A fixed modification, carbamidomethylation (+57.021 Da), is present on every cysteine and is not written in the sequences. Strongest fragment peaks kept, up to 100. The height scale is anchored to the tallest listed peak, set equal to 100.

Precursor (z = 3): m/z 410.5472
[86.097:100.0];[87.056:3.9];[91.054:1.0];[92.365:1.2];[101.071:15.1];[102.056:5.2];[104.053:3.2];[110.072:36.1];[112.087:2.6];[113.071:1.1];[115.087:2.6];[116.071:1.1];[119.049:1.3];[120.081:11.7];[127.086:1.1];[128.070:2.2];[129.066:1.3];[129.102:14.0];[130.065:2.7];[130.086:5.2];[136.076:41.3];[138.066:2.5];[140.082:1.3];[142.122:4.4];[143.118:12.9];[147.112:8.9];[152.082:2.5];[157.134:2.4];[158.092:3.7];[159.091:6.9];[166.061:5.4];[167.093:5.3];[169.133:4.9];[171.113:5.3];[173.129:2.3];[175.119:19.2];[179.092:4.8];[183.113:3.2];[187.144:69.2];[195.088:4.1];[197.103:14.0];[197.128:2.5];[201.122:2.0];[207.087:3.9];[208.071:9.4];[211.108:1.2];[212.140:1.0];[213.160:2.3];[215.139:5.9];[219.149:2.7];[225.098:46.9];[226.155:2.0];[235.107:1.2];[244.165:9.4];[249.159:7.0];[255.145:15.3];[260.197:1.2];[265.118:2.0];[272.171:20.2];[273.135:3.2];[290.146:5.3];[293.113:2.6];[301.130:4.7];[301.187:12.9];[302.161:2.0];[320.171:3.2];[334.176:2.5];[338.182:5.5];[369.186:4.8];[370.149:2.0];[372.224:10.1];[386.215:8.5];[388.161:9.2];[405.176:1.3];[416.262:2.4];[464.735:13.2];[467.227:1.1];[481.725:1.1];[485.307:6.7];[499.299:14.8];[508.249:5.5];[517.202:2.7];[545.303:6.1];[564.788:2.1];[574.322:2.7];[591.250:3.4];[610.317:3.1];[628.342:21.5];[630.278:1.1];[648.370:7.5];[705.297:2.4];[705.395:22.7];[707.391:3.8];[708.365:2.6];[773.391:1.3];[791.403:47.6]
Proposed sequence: TLSHYELNPR
Estimated probability: 99%
Chemical formula: C54H84N16O17
Theoretical neutral mass: 1228.6200 Da
Matched intensity: 67%
Bond coverage: 9 of 9
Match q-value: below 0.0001
Observed mass: 1228.620 Da
Peak assignments: 86.097: imm(L/I) | 87.056: imm(N) | 102.056: imm(E) | 110.072: imm(H) | 112.087: imm(R-NH3) | 136.076: imm(Y) | 158.092: y1-NH3 | 173.129: int LS-CO | 175.119: y1 | 183.113: int LS-H2O | 187.144: a2 | 197.103: int SH-CO | 197.128: b2-H2O | 201.122: int LS | 207.087: int SH-H2O | 215.139: b2 | 225.098: int SH | 255.145: y2-NH3 | 265.118: int YE-CO | 272.171: y2 | 273.135: int HY-CO | 293.113: int YE | 301.130: int HY | 320.171: int LSH-H2O | 338.182: int LSH | 369.186: y3-NH3 | 370.149: int SHY-H2O | 386.215: y3 | 388.161: int SHY | 464.735: y7²⁺ | 499.299: y4 | 508.249: y8²⁺ | 517.202: int SHYE | 564.788: y9²⁺ | 628.342: y5 | 773.391: y6-H2O | 791.403: y6

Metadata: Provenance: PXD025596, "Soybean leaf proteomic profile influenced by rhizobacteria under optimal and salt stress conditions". Source species: Glycine max. Experimental condition: material: leaf; setting: growth chamber, vermiculite; time: 28 days after planting. Proteolysis: trypsin. The instrument was Q Exactive HF.